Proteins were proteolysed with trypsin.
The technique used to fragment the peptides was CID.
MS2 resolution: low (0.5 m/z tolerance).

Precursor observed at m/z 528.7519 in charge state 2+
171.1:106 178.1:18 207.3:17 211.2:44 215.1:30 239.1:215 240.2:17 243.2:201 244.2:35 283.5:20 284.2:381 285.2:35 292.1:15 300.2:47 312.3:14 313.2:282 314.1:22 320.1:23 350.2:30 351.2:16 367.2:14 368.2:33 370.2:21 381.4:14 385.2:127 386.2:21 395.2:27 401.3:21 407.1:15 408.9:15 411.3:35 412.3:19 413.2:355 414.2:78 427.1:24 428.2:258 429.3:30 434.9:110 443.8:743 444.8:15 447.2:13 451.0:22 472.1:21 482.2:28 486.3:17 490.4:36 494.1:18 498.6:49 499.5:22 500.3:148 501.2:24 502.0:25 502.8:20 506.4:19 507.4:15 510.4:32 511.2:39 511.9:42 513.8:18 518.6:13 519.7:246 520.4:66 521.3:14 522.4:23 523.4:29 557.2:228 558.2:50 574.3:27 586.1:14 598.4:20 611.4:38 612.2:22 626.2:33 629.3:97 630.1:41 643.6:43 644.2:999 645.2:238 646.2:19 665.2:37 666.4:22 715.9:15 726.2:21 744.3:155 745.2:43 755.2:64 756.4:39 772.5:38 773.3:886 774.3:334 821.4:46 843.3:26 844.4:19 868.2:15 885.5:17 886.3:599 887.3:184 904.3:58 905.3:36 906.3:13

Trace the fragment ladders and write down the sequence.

The precursor is at m/z 528.7519, its charge is 2+, and its neutral mass is 1055.489 Da.

Beginning at water plus a proton (19.018), read the y ions from the C-terminus:
y2 313.2: +294.2 = a gap consistent with F + F, or F + M(+15.99), or M + Y, or M(+15.99) + M(+15.99)
y3 428.2: +115.0 = D
y4 557.2: +129.0 = E
y5 644.2: +87.0 = S
y6 773.3: +129.1 = E
y7 886.3: +113.0 = L/I
Intact peptide (MH+) less the final y ion: 170.2 = a gap consistent with A + V, or G + L/I

For the b series, read from the N-terminus and start from a proton (1.007):
b2 171.1: +170.1 = a gap consistent with A + V, or G + L/I
b3 284.2: +113.1 = L/I
b4 413.2: +129.0 = E
b5 500.3: +87.1 = S
b6 629.3: +129.0 = E
b7 744.3: +115.0 = D
b8 904.3: +160.0 = C(+57.02)
From the last b ion up to MH+ less water: 134.2 = residues left unassigned

Sequence with mass gaps: (170.1 Da)LESEDC(+57.02)(134.2 Da). Any L could be I.

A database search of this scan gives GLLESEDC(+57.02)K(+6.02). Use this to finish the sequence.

GL weighs 170.106, for the gap of 170.1.
K(+6.02) weighs 134.115, for the gap of 134.2.
Whole peptide: calculated 1055.490 Da, measured 1055.489.

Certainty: 0.99
Annotated peaks:
- 313.2: y2
- 428.2: y3
- 557.2: y4
- 644.2: y5
- 773.3: y6
- 886.3: y7
- 443.8: y7^2
- 171.1: b2
- 284.2: b3
- 413.2: b4
- 500.3: b5
- 629.3: b6
- 744.3: b7
- 904.3: b8
- 626.2: y5-H2O
- 755.2: y6-H2O
- 395.2: b4-H2O
- 482.2: b5-H2O
- 611.4: b6-H2O
- 726.2: b7-H2O
- 385.2: a4
- 519.7: precursor-H2O^2
- 414.2: b4 13C
- 429.3: y3 13C
- 501.2: b5 13C
- 558.2: y4 13C
- 630.1: b6 13C
- 645.2: y5 13C
- 745.2: b7 13C
- 756.4: y6-H2O 13C
- 774.3: y6 13C
- 887.3: y7 13C
- 905.3: b8 13C